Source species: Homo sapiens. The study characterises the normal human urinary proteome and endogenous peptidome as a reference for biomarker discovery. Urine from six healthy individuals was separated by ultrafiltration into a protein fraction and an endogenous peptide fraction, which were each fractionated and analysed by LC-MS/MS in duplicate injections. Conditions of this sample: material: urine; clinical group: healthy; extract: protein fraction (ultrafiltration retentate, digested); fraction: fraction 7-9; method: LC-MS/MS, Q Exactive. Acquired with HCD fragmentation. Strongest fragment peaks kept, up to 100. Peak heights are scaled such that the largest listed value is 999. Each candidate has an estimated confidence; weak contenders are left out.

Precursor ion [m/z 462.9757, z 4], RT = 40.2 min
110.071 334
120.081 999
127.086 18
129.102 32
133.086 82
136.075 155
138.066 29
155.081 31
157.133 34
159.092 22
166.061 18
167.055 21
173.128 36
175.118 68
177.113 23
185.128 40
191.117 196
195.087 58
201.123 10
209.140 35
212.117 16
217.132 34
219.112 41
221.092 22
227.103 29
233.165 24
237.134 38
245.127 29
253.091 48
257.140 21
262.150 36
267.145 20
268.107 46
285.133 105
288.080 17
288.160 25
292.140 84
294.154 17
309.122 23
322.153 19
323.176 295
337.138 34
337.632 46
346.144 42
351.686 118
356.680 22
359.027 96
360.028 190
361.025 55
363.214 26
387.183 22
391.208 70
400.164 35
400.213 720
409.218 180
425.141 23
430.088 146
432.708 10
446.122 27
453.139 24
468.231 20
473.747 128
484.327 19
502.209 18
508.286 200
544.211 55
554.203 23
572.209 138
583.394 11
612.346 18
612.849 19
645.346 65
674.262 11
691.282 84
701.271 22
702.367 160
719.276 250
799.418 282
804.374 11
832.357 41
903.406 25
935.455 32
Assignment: FHDDGFLAFPGHVFSR
Conf.: 0.99
Modified residues: none
Molecular formula: C88H117N23O22
Explained intensity: 76%
Protein's organism: Homo sapiens
Precursor neutral mass: 1847.874 Da
Residues the ladder does not order: F1-H2, D4-G5
Fragment ions:
110.071  imm H
120.081  imm F
127.086  internal-PG-28
155.081  internal-PG
157.133  internal-LA-28
175.118  y1
185.128  internal-LA
191.117  internal-AF-28
195.087  internal-GH
209.140  internal-HV-28
219.112  internal-AF
237.134  internal-HV
245.127  y2-17
253.091  internal-HD
257.140  a2
262.150  y2
267.145  y7^3
285.133  b2
288.080  internal-DDG
292.140  internal-PGH
294.154  internal-GHV
323.176  y5^2
351.686  y6^2
391.208  y3-18
400.164  b3
400.213  y7^2
409.218  y3
425.141  internal-HDDG
473.747  y8^2
508.286  y4
544.211  a5
554.203  b5-18
572.209  b5
645.346  y5
691.282  a6
701.271  b6-18
702.367  y6
719.276  b6
799.418  y7
832.357  b7